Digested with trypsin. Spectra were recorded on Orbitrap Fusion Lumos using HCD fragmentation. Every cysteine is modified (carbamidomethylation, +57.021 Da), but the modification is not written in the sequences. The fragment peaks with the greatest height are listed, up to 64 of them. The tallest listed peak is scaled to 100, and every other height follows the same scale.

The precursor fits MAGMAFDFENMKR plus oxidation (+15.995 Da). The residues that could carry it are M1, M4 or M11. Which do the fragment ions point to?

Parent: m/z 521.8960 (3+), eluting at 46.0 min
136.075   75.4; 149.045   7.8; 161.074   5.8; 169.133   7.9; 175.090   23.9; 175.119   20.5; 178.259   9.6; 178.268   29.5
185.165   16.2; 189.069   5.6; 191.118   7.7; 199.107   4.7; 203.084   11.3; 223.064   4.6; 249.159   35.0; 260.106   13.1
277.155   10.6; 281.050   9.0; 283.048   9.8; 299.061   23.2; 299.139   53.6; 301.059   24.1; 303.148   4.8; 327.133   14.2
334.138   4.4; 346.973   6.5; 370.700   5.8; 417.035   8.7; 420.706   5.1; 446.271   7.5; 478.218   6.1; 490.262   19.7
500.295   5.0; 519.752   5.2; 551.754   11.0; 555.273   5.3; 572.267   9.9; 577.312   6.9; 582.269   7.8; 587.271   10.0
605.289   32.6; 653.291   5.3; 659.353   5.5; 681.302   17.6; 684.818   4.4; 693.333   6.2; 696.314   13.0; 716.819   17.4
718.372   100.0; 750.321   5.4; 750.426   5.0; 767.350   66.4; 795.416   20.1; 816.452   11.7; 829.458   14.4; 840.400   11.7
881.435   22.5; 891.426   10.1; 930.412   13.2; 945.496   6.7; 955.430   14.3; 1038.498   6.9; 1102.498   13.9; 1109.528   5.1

The modification lies on M11, hence MAGMAFDFENM[Oxidation]KR. Compatible with y6 at 840.400, y7 at 955.430 and y8 at 1102.498: M11. Not compatible: M4. The observation of y11^2 at 681.302, y12^2 at 716.819 and y7 at 955.430 is consistent with M11 and inconsistent with M1.

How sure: confident, 99%
Peak identities: 175.119: y1 | 693.333: y5 | 840.400: y6 | 420.706: y6^2 | 955.430: y7 | 478.218: y7^2 | 1102.498: y8 | 551.754: y8^2 | 587.271: y9^2 | 681.302: y11^2 | 716.819: y12^2 | 203.084: b2 | 260.106: b3 | 500.295: y4-CH4SO | 891.426: y7-CH4SO | 1038.498: y8-CH4SO | 519.752: y8-CH4SO^2 | 555.273: y9-CH4SO^2 | 684.818: y12-CH4SO^2 | 175.090: a2
Another precursor seems to contribute: YYLDSLDR (2+, m/z 522.75): 327.133: b2 | 490.262: y4 | 605.289: y5 | 718.372: y6 | 881.435: y7